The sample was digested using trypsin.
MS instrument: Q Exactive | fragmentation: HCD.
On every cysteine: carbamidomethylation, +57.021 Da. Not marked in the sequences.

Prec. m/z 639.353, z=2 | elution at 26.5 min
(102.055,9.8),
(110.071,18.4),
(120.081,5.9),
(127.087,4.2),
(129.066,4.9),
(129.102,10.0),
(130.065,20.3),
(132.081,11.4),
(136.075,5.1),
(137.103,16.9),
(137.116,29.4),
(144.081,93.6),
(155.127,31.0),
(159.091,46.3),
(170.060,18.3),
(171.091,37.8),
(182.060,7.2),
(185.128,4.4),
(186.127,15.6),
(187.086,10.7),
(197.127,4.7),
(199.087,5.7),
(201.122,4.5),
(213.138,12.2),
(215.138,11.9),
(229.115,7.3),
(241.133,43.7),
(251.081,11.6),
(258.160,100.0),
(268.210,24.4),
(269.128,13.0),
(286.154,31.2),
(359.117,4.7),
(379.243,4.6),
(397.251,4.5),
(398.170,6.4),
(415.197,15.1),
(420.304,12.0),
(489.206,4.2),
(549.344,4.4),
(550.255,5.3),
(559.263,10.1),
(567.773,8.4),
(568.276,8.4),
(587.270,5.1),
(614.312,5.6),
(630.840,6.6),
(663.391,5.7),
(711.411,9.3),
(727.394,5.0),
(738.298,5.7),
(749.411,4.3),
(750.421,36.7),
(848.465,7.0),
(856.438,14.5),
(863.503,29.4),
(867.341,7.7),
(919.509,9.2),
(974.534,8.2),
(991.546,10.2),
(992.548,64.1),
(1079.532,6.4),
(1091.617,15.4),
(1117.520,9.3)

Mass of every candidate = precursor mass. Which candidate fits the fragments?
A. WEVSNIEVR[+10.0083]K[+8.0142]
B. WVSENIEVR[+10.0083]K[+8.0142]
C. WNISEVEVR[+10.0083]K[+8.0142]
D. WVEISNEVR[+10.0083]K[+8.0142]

The answer is D.

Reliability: almost certain, 99%
What each peak is:
258.160	a2+
992.548	y8+
159.091	imm. W
750.421	y6+
286.154	b2+
155.127	y1+
137.116	y1-H2O+
863.503	y7+
1091.617	y9+
415.197	b3+
420.304	y3+
102.055	imm. E
974.534	y8-H2O+
630.840	precursor-NH3++
663.391	y5+
549.344	y4+